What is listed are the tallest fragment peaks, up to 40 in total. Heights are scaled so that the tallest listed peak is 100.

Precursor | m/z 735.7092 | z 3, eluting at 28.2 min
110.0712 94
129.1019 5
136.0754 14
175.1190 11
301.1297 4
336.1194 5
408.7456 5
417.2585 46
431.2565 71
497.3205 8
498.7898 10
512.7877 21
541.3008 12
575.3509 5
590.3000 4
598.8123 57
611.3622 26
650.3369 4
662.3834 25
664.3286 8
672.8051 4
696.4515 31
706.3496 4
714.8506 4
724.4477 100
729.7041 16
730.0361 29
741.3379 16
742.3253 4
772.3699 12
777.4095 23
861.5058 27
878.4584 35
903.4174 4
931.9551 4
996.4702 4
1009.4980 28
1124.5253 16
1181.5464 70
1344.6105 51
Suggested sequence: NRLINLHYGDMTDSSSLIR
Confidence: very strong, 99%
Precursor mass error: +2.3 ppm; Explained intensity: 91%; Cleavages seen: 12 of 18; From protein: GDP-mannose 4,6-dehydratase (gmd, B2URI9); Protein positions: 59-77
Ions assigned:
110.0712 imm(H)
136.0754 imm(Y)
175.1190 y(1)
301.1297 internal HY
336.1194 internal YGD
431.2565 b(7)^2
497.3205 b(4)
512.7877 b(8)^2
541.3008 b(9)^2
575.3509 y(5)
590.3000 b(10)-NH3^2
598.8123 b(10)^2
611.3622 b(5)
662.3834 y(6)
664.3286 b(11)^2
672.8051 y(12)^2
696.4515 a(6)
706.3496 b(12)-NH3^2
714.8506 b(12)^2
724.4477 b(6)
729.7041 precursor-H2O^3
730.0361 precursor-NH3^3
741.3379 y(13)^2
772.3699 b(13)^2
777.4095 y(7)
861.5058 b(7)
878.4584 y(8)
1009.4980 y(9)
1124.5253 y(10)
1181.5464 y(11)
1344.6105 y(12)

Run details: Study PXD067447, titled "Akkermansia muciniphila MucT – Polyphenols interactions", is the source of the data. The sample was sourced from Akkermansia muciniphila ATCC BAA-835. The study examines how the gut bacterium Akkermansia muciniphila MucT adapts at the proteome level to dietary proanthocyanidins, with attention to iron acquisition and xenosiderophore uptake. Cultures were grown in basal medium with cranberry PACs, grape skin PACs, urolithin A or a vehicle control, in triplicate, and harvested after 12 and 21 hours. The sample: strain: MucT (ATCC BAA-835); material: cells; medium: basal medium; treatment: vehicle control; time: 21 h. enzyme=trypsin. Recorded with HCD fragmentation (instrument: Orbitrap Exploris 480).